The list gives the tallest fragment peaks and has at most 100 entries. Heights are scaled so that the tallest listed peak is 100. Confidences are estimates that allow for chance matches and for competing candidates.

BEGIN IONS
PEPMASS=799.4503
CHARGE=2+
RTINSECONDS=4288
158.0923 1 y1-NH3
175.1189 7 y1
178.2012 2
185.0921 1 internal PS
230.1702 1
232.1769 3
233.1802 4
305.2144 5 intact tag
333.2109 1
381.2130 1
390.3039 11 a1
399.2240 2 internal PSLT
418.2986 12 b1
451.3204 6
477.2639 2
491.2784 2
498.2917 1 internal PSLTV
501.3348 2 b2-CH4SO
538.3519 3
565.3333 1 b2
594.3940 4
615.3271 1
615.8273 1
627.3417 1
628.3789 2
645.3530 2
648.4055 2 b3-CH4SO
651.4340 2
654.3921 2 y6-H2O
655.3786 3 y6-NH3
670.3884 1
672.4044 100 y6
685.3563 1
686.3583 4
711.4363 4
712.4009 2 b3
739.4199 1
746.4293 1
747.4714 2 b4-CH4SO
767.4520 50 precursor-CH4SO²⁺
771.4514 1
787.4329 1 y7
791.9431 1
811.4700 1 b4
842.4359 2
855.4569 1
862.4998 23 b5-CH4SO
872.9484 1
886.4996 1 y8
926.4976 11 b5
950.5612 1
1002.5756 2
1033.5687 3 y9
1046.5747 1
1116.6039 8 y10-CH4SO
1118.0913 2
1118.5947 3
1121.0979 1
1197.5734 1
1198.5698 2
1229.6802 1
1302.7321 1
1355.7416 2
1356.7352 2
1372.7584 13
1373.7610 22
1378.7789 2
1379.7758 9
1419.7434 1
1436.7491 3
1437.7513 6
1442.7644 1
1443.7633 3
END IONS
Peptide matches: {"(tmtpro)-IM(ox)FVDPSLTVR": "confident"}
PTMs: a TMTpro tag on the N-terminus and oxidation on M2
Chemical formula: C66[13C]7H121N15[15N]2O20S
Monoisotopic mass: 1596.8870 Da
Error: -0.6 ppm
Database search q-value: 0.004
Protein's organism: Mus musculus

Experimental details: Sample species: Mus musculus. Sample details: strain: 3T3-L1; material: preadipocytes; method: TMTpro labelling, no fractionation. The proteins were cleaved with trypsin. Frag. method: HCD.